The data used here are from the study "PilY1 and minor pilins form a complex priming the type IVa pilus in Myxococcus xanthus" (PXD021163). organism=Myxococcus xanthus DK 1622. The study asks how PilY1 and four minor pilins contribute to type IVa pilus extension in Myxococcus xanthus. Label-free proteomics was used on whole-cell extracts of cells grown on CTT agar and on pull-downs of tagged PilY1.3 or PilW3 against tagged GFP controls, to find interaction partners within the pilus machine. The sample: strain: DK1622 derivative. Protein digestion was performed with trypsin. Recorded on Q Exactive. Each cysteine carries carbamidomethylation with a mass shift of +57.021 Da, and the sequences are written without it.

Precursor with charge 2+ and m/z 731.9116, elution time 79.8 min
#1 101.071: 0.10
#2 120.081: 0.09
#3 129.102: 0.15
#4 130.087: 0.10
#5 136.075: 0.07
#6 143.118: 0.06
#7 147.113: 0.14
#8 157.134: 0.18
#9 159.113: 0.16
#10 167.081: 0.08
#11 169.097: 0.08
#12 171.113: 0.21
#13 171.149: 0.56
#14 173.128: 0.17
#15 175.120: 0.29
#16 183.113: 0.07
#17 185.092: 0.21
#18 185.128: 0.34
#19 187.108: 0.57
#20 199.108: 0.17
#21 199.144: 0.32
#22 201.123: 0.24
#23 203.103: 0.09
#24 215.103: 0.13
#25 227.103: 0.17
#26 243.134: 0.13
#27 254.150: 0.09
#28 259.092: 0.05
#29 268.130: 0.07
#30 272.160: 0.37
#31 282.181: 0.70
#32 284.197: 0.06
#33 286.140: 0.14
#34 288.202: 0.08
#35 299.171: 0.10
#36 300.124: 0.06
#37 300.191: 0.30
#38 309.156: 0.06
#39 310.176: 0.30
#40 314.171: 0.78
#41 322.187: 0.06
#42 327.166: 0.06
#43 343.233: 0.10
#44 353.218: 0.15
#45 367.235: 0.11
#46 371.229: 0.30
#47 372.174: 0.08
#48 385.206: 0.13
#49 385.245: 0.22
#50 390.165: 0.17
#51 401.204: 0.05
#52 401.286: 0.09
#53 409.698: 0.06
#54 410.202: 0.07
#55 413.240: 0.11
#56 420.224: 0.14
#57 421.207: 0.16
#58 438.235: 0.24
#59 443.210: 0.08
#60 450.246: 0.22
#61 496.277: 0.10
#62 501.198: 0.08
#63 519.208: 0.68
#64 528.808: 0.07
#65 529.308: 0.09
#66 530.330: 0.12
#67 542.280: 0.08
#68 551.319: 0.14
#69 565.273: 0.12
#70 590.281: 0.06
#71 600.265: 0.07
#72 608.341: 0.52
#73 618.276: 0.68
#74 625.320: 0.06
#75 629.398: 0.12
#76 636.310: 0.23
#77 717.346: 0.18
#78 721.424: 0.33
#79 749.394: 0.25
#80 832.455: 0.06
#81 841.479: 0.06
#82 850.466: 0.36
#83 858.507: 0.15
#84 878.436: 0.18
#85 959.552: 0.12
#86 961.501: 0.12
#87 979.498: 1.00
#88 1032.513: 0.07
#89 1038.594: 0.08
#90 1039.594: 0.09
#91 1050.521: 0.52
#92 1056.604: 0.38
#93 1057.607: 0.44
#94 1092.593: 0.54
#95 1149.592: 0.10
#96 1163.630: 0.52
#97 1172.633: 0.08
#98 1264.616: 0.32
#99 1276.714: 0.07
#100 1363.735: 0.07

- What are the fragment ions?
  y1 +K at 147.113 | y2 +Y at 310.176 | y3 +Q at 438.235 | y4 +L at 551.319 | y5 +G at 608.341 | y6 +L at 721.424 | y7 +E at 850.466 | y9 +LE at 1092.593 | y10 +A at 1163.630 | y11 +I at 1276.714 | y12 +S at 1363.735 | b2 +VS at 187.108 | b3 +I at 300.191 | b4 +A at 371.229 | y1-H2O at 129.102 | y1-NH3 at 130.087 | y3-H2O at 420.224 | y3-NH3 at 421.207 | y7-H2O at 832.455 | y8-H2O at 961.501 | b2-H2O at 169.097 | b3-H2O at 282.181 | b4-H2O at 353.218 | a2 at 159.113 | a4 at 343.233 | internal-SIA-H2O at 254.150 | internal-SIA at 272.160 | internal-LGL at 284.197 | internal-GLQ at 299.171 | internal-ALE at 314.171 | internal-LEE at 372.174 | internal-SIAL at 385.245 | internal-ELGL at 413.240 | imm. Q at 101.071 | imm. Y at 136.075

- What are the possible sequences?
  VSIALEELGLQYK 99%

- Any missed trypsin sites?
  Missed sites: 0.

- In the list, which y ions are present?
  y1, y2, y3, y4, y5, y6, y7, y9, y10, y11 and y12.

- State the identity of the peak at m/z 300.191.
  Assignment for m/z 300.191: b3, i.e. the first 3 residues (VSI), charge 1+.

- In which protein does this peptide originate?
  Glutathione S-transferase domain protein (MXAN_0864, Q1DDZ8), residues 15 to 27.